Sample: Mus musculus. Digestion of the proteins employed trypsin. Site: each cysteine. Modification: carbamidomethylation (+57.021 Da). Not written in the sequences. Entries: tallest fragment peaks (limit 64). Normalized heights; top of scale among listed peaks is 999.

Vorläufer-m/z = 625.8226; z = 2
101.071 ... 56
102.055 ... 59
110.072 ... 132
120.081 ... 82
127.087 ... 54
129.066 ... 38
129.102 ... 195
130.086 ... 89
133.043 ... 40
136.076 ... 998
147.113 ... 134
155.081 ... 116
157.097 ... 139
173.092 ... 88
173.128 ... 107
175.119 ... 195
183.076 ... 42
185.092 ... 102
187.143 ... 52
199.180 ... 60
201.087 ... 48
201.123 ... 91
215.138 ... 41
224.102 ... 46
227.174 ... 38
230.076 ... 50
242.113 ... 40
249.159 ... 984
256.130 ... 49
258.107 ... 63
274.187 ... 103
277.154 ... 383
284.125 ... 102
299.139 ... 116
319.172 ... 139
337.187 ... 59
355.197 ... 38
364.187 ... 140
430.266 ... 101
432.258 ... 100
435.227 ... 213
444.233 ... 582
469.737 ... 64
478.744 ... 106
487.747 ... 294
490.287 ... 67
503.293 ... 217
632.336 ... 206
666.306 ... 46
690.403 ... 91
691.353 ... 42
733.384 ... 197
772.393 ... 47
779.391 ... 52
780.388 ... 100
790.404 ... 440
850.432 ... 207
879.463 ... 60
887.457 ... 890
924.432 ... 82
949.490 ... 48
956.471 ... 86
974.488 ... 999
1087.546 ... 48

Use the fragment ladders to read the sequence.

Precursor m/z 625.8226 at 2+ works out to 1249.631 Da neutral mass.

In the y series, reading runs from the C-terminus and begins at water plus a proton (19.018):
y1 175.119: +156.101 = R
y3 319.172: +144.053 = a gap that may be G + S (this step gives no order)
y4 432.258: +113.086 = L/I
y5 503.293: +71.035 = A
y6 632.336: +129.043 = E
y7 733.384: +101.048 = T
y8 790.404: +57.020 = G
y9 887.457: +97.053 = P
y10 974.488: +87.031 = S
From the end of the y ladder to the whole peptide (MH+): 276.15 = a gap that may be L/I + Y (this step gives no order)

Series: b; read from: N-terminus; start: a proton (1.007):
b2 277.154: +276.147 = a gap that may be L/I + Y (this step gives no order)
b3 364.187: +87.033 = S

From these steps alone: <gap 276.147>SPGTEAL<gap 144.053>R. L = Leu or Ile.

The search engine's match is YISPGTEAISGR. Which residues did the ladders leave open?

YI weighs 276.147, for the gap of 276.147.
SG weighs 144.053, for the gap of 144.053.
Whole peptide: calculated 1249.630 Da, measured 1249.631.

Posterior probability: 0.99
Annotated peaks: y1 175.12, y3 319.17, y4 432.26, y5 503.29, y6 632.34, y7 733.38, y8 790.40, y9 887.46, y9 2+ 444.23, y10 974.49, y10 2+ 487.75, b2 277.15, b3 364.19, y8-H2O 772.39, y9-H2O 2+ 435.23, y10-H2O 956.47, y10-H2O 2+ 478.74, a2 249.16, int(PG-CO) 127.09, int(PG) 155.08, int(SP-CO) 157.10, int(EA-CO) 173.09, int(IS-CO) 173.13, int(EA-H2O) 183.08, int(SP) 185.09, int(EA) 201.09, int(IS) 201.12, int(SPG-H2O) 224.10, int(SPG) 242.11, int(PGT) 256.13, int(ISPG) 355.20, E immonium 102.06, Y immonium 136.08